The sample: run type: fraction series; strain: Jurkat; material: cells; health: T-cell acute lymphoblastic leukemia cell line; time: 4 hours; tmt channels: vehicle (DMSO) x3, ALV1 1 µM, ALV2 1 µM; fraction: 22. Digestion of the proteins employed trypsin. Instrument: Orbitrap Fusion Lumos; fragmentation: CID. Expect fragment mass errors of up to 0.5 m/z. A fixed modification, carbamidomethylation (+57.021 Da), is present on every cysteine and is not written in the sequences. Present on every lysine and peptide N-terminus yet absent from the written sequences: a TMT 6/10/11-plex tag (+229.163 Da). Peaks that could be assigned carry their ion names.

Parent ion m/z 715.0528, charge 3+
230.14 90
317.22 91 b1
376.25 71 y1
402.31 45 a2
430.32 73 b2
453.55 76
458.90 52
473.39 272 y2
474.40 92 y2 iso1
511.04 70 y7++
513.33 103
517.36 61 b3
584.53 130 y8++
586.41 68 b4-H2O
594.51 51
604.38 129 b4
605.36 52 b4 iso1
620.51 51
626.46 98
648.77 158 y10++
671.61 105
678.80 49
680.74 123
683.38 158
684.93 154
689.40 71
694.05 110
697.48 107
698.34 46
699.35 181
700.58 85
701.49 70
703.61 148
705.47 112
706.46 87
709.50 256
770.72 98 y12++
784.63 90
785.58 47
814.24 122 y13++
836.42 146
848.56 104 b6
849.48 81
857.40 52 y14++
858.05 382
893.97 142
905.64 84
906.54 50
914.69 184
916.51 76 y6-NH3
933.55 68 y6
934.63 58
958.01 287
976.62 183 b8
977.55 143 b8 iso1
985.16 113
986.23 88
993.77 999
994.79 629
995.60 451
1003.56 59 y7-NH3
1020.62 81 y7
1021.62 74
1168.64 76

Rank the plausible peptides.
SISSLMGAFSGSCRPK - high